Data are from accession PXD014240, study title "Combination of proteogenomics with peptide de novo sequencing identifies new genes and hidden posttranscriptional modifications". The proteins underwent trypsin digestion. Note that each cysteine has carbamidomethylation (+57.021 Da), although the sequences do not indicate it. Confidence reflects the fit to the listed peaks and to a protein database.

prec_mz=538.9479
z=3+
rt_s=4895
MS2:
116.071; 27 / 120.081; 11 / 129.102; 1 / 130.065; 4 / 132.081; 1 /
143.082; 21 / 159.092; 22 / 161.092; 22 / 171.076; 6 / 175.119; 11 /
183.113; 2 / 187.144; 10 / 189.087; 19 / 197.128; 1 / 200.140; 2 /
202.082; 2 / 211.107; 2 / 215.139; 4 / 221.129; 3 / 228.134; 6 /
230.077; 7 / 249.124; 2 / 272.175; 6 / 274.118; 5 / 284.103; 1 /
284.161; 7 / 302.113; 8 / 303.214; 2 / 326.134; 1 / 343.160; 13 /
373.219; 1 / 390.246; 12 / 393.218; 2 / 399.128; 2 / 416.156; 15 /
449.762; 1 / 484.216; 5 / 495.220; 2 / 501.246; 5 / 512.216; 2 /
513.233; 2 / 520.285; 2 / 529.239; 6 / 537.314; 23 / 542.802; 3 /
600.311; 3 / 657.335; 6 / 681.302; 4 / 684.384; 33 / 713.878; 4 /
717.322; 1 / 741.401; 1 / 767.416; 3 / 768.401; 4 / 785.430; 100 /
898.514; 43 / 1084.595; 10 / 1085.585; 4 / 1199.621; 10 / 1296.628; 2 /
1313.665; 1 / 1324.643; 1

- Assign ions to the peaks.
  175.12 [y1 +R] | 303.21 [y2 +K] | 390.25 [y3 +S] | 537.31 [y4 +F] | 684.38 [y5 +F] | 785.43 [y6 +T] | 393.22 [y6 2+] | 898.51 [y7 +I] | 449.76 [y7 2+] | 1084.60 [y8 +W] | 542.80 [y8 2+] | 1199.62 [y9 +D] | 600.31 [y9 2+] | 1313.67 [y10 +N] | 657.34 [y10 2+] | 713.88 [y11 2+ +L] | 189.09 [b2 +ST] | 717.32 [b6] | 373.22 [y3-NH3] | 520.29 [y4-NH3] | 767.42 [y6-H2O] | 768.40 [y6-NH3] | 1296.63 [y10-NH3] | 171.08 [b2-H2O] | 284.16 [b3-H2O] | 513.23 [b5-H2O] | 161.09 [a2] | 187.14 [internal-TL-CO] | 197.13 [internal-TL-H2O] | 200.14 [internal-LN-CO] | 202.08 [internal-ND-CO] | 215.14 [internal-TL] | 221.13 [internal-TF-CO] | 228.13 [internal-LN] | 230.08 [internal-ND] | 249.12 [internal-TF] | 274.12 [internal-DW-CO] | 302.11 [internal-DW] | 343.16 [internal-LND] | 416.16 [internal-NDW] | 529.24 [internal-LNDW] | 120.08 [imm F] | 159.09 [imm W]

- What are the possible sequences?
  STLNDWITFFSKR (prob. 99%)

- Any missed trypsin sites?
  No cut occurred after K12, so the count is 1.

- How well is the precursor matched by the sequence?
  Error +1.0 ppm vs. calculated m/z 538.9473.

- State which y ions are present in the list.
  y1, y2, y3, y4, y5, y6, y7, y8, y9, y10 and y11.